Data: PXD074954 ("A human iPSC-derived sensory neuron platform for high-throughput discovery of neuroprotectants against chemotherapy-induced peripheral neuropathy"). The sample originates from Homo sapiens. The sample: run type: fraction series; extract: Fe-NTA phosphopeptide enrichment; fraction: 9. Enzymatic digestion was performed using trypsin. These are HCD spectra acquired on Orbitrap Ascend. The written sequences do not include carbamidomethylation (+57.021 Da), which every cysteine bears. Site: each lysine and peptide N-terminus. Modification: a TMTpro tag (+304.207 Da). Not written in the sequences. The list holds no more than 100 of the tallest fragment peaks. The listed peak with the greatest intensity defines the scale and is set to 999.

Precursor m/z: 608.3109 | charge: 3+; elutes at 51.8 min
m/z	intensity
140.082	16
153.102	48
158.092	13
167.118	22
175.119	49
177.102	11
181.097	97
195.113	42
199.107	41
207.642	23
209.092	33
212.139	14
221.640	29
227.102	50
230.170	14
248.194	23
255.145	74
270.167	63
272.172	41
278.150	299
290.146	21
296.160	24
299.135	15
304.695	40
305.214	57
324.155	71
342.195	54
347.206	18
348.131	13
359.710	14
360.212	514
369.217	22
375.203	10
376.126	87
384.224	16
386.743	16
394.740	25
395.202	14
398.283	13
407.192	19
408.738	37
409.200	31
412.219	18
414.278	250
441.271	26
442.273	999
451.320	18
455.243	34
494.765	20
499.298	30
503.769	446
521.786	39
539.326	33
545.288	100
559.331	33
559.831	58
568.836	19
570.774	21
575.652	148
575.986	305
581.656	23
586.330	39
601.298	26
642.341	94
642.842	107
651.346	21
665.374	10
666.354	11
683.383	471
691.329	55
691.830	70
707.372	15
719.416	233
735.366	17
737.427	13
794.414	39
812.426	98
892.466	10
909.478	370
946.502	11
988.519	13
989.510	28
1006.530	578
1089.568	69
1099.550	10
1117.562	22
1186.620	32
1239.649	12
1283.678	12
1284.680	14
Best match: HPPT[Phospho]PPEPSGGLPR, high, 99%
Calculated monoisotopic mass: 1821.9099 Da
Precursor mass error: +0.5 ppm
Intensity explained: 84%
Bond coverage: 11 of 13
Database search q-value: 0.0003
From protein: Gamma-aminobutyric acid type B receptor subunit 1 (GABBR1, Q9UBS5)
Protein's organism: Homo sapiens
Residues the ladder does not order: P3-T4, G11-L12
Labelled peaks: 158.092 (y1-NH3+), 167.118 (internal PP-CO), 175.119 (y1+), 195.113 (internal PP), 199.107 (internal PE-CO), 209.092 (internal PE-H2O), 221.640 (b1++), 227.102 (internal PE), 255.145 (y2-NH3+), 270.167 (b2++), 272.172 (y2+), 299.135 (internal PSGG), 305.214 (whole tag), 324.155 (internal PPE), 342.195 (y7++), 360.212 (b4-H3PO4++), 376.126 (internal PPT[Phospho]), 408.738 (b5-H3PO4++), 409.200 (b4++), 412.219 (internal PSGGL), 414.278 (a1+), 442.273 (b1+), 455.243 (y9++), 494.765 (y10-H2O++), 499.298 (y5+), 503.769 (y10++), 521.786 (b7-H3PO4++), 539.326 (b2+), 545.288 (y11-H3PO4++), 570.774 (b7++), 575.652 (precursor-H3PO4+++), 575.986 (precursor-H3PO4+++ iso1), 586.330 (y6+), 642.341 (b10-H3PO4++), 642.842 (b10-H3PO4++ iso1), 665.374 (y7-H2O+), 666.354 (y7-NH3+), 683.383 (y7+), 691.329 (b10++), 691.830 (b10++ iso1), 719.416 (b4-H3PO4+), 794.414 (y8-H2O+), 812.426 (y8+), 909.478 (y9+), 988.519 (y10-H2O+), 989.510 (y10-NH3+), 1006.530 (y10+), 1089.568 (y11-H3PO4+), 1186.620 (y12-H3PO4+), 1283.678 (b10-H3PO4+), 1284.680 (b10-H3PO4+ iso1)